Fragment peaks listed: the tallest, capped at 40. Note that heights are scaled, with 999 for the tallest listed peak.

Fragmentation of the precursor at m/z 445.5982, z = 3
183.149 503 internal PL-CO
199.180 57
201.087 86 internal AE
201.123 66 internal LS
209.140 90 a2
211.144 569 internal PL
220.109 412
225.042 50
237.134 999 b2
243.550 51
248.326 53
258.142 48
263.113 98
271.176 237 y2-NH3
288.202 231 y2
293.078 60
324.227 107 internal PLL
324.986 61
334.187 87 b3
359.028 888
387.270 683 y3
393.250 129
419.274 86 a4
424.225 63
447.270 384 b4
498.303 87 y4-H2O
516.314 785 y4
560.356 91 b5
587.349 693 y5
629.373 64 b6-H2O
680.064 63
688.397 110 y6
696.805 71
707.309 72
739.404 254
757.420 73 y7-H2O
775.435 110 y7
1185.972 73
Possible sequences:
* VHPLLSTAEVLR [0.99]
Modified residues: none | Chemical formula: C60H103N17O17 | Calculated mass: 1333.7718 Da | Error: +0.7 ppm | Bonds covered: 9 of 11 | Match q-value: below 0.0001 | Taxon: Leishmania mexicana | Precursor neutral mass: 1333.773 Da

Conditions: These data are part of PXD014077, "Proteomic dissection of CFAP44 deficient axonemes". Source species: Leishmania mexicana MHOM/GT/2001/U1103. Digestion enzyme: trypsin. Fragmentation was carried out by HCD, with Q Exactive as the instrument.